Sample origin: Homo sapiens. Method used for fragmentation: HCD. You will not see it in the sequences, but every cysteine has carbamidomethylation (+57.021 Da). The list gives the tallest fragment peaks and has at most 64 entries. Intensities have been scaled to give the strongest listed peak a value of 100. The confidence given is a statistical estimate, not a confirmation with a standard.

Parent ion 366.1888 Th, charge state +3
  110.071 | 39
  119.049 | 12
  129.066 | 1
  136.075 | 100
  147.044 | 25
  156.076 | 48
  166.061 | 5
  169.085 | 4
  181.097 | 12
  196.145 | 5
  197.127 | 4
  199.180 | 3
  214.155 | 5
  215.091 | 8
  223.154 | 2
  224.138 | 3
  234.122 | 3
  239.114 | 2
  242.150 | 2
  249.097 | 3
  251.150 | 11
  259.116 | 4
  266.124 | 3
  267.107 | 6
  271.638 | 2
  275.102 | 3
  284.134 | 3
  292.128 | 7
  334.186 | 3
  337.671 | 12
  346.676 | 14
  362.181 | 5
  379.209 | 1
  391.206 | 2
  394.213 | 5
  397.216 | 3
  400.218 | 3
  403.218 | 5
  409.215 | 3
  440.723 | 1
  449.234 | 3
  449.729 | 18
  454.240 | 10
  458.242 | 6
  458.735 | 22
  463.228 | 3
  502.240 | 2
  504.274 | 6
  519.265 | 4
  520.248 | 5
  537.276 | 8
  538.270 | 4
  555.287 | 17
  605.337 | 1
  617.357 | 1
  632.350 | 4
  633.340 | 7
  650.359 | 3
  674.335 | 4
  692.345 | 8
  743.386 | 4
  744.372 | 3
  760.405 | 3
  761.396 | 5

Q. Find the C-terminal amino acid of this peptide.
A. Histidine, H.

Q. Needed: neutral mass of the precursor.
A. Neutral mass: 1095.545 Da; formula: (m/z − 1.00728) × 3.

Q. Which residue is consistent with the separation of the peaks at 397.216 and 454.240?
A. Here the gap is 57.024, a match for glycine (G) with its residue mass of 57.021.

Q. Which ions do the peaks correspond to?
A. y(1) = 156.08, y(2) = 284.13, y(3) = 397.22, y(4) = 454.24, y(5) = 555.29, y(6) = 692.35, y(6) 2+ = 346.68, y(7) 2+ = 403.22, b(2) = 292.13, b(4) 2+ = 271.64, y(2)-H2O = 266.12, y(2)-NH3 = 267.11, y(3)-H2O = 379.21, y(5)-H2O = 537.28, y(6)-H2O = 674.34, y(6)-H2O 2+ = 337.67, y(7)-H2O 2+ = 394.21, y(8)-H2O 2+ = 458.24, y(8)-NH3 2+ = 458.74, b(2)-NH3 = 275.10, int(QI-CO) = 214.16, int(IH-CO) = 223.15, int(HT) = 239.11, int(QI) = 242.15, int(IH) = 251.15, int(TGLQ) = 400.22, int(IHTG) = 409.22, H immonium = 110.07, Y immonium = 136.08

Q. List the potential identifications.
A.
  YQIHTGLQH (near certain)

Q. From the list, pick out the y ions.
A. y1, y2, y3, y4, y5, y6 and y7.

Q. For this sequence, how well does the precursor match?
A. Against the calculated m/z of 366.1893, the error is -1.4 ppm.